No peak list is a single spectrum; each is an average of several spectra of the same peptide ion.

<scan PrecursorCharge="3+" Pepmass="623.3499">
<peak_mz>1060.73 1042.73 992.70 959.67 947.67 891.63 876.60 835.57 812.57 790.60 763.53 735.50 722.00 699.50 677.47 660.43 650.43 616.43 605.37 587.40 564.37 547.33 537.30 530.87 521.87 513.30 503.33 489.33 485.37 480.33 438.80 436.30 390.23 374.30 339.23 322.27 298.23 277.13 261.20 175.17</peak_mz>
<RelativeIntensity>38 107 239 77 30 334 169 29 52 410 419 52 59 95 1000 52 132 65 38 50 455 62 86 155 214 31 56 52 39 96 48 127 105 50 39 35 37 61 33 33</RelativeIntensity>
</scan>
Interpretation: M[Oxidation]ELFLLLTTILQNFR
Conf.: high
Also possible: none in contention
Theoretical neutral mass: 1867.0277 Da; Share of listed intensity explained: 82%; Bonds covered: 13 of 14; Residues whose order the peaks leave open: M1-E2
Peak labels: 677.47 is y5+; 564.37 is y4+; 763.53 is b6+; 790.60 is y6+; 891.63 is y7+; 992.70 is y8+; 876.60 is b7+; 530.87 is b9-H2O++; 650.43 is b5+; 436.30 is y3+; 390.23 is b3+; 480.33 is b8-H2O++; 537.30 is b4+; 959.67 is b8-H2O+; 547.33 is y4-NH3+; 277.13 is b2+; 489.33 is b8++; 735.50 is a6+; 660.43 is y5-NH3+; 587.40 is b10-H2O++; 438.80 is b7++; 339.23 is y5++; 1060.73 is b9-H2O+; 322.27 is y2+; 175.17 is y1+

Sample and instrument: The biological source of the sample is Rattus norvegicus. The spectra were recorded with CID fragmentation. Fragment masses are of low resolution, good to about 0.5 m/z.